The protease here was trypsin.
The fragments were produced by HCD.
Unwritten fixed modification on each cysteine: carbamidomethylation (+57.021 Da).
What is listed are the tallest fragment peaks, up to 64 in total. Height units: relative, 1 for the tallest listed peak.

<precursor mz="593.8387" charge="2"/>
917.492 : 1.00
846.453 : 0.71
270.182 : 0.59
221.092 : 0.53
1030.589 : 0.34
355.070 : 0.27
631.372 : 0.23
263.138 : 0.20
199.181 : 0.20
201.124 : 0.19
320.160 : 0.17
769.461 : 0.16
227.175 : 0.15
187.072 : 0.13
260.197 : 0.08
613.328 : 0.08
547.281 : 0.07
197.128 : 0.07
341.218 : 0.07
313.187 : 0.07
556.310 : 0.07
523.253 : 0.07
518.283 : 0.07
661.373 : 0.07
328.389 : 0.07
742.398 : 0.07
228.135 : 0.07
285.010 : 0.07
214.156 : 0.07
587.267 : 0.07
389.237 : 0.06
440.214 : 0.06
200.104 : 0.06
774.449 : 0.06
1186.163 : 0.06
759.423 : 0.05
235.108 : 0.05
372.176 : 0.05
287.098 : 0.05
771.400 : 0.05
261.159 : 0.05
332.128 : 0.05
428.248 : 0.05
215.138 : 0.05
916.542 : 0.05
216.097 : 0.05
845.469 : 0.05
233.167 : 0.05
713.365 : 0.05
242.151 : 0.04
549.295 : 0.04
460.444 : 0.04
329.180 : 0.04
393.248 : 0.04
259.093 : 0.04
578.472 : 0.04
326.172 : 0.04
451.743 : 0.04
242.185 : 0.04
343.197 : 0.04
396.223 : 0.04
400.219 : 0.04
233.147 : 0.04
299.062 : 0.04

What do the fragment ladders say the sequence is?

The 2+ precursor ion, m/z 593.8387, has neutral mass 1185.663 Da.

y series | from C-terminus | start H2O + H+ (19.018):
y2 260.197: +241.179 = possibly K + L/I (order not shown)
y3 389.237: +129.040 = E
y4 518.283: +129.046 = E
y5 631.372: +113.089 = L/I
y6 759.423: +128.051 = Q
y7 846.453: +87.030 = S
y8 917.492: +71.039 = A
y9 1030.589: +113.097 = L/I
End of the y ladder to MH+: 156.08 = possibly R, or G + V (order not shown)

Take a proton (1.007) as the start and read the b series from the N-terminus:
b2 270.182: +269.175 = possibly L/I + R (order not shown)
b3 341.218: +71.036 = A
b4 428.248: +87.030 = S
b5 556.310: +128.062 = Q

Partial sequence: [156.08]LASQLEE[241.179]. Mass does not tell L from I, so L stands for either.

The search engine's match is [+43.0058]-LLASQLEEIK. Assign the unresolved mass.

[+43.0058]-L accounts for the 156.08 gap (calc. 156.090).
IK accounts for the 241.179 gap (calc. 241.179).
Its calculated mass is 1185.661 Da, and the precursor gives 1185.663.

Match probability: 0.99
Marked peaks:
* 214.16 = internal QL-CO
* 216.10 = internal SQ
* 242.15 = internal QL
* 242.19 = a2
* 259.09 = internal EE
* 260.20 = y2
* 270.18 = b2
* 329.18 = internal SQL
* 341.22 = b3
* 372.18 = internal LEE
* 389.24 = y3
* 400.22 = internal LASQ
* 428.25 = b4
* 518.28 = y4
* 556.31 = b5
* 631.37 = y5
* 742.40 = y6-NH3
* 759.42 = y6
* 846.45 = y7
* 917.49 = y8
* 1030.59 = y9